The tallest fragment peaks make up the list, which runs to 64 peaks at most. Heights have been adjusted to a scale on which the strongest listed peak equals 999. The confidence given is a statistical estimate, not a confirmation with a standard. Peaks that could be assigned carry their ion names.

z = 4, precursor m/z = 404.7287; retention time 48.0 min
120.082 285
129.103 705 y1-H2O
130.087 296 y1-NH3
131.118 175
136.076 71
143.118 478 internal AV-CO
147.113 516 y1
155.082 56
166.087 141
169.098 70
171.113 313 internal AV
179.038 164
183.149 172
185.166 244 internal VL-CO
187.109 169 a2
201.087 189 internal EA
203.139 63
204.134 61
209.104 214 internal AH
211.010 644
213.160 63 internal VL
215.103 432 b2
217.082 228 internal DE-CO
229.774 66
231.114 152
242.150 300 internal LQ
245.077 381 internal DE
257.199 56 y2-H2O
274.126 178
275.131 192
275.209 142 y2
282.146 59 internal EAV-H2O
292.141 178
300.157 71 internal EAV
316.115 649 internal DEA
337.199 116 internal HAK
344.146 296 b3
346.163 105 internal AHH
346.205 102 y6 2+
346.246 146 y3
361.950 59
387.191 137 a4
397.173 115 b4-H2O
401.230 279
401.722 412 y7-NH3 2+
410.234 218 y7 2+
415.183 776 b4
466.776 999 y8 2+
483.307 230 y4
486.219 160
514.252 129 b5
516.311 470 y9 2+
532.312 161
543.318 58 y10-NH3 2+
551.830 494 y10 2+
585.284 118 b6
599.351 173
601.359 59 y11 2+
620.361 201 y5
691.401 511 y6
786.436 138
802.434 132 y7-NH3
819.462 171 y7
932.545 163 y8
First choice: VDEAVAVLQAHHAKK
Match probability: 0.99
Theoretical neutral mass: 1614.8842 Da
Precursor mass error: +0.9 ppm
Matched intensity: 76%
Bonds covered: 13 of 14

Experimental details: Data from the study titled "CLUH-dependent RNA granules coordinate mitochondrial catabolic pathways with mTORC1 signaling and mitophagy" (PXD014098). Organism of origin: Mus musculus. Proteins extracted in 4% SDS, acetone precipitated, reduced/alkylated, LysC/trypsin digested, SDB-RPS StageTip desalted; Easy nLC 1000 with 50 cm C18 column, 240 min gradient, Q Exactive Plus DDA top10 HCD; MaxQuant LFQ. The sample: material: primary hepatocytes; genotype: liver-specific Cluh knockout. Proteolytic enzyme: trypsin. The fragments were produced by HCD.